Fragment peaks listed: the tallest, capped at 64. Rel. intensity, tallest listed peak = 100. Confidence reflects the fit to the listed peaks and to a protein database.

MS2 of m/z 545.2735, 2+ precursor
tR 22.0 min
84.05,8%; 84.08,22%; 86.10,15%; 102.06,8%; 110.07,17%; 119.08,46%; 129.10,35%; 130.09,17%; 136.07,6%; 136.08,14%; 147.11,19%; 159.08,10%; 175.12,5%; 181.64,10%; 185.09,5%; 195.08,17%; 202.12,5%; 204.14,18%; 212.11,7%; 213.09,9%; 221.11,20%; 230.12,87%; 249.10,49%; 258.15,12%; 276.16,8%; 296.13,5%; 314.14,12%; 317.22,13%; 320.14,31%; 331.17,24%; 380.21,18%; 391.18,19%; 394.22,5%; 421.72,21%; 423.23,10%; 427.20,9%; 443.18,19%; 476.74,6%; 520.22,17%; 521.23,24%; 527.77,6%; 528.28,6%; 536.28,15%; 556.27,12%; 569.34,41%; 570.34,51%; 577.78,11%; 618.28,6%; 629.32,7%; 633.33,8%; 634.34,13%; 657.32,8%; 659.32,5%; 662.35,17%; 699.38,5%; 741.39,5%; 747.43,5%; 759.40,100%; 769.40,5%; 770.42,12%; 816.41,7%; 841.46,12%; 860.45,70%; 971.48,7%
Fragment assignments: y1 = 147.11, y2 = 204.14, y3 = 317.22, y6 = 662.35, y7 = 759.40, y7++ = 380.21, y8 = 860.45, b2 = 230.12, b3 = 331.17, y1-H2O = 129.10, y1-NH3 = 130.09, y7-H2O = 741.39, y8-H2O++ = 421.72, y9-NH3 = 971.48, b2-H2O = 212.11, b2-NH3 = 213.09, b3-NH3 = 314.14, a2 = 202.12, prec-H2O++ = 536.28, int PS = 185.09, int PSEE = 443.18, int PSEEI = 556.27, imm(E-H2O) = 84.05, imm(K-NH3) = 84.08, imm(L/I) = 86.10, imm(E) = 102.06
Peptide call: TQTPSEEIGK
Estimated confidence: 0.99
PTMs: none | Molecular formula: C45H76N12O19 | Calculated monoisotopic mass: 1088.5350 Da | Mass error: -2.3 ppm | Explained intensity: 52% | Bonds covered: 6 of 9 | Measured neutral mass: 1088.532 Da | Cleavage: one end was not made by the enzyme

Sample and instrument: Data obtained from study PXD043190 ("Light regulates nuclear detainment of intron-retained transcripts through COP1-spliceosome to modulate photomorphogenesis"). In terms of species, the sample is from Arabidopsis thaliana. Sample conditions: genotype: DCS2 overexpression (YFP tag); treatment: immunoprecipitation bait DCS2 (YFP tag). The peptides come from proteins digested with trypsin. Spectra from Orbitrap Fusion, fragmentation method HCD.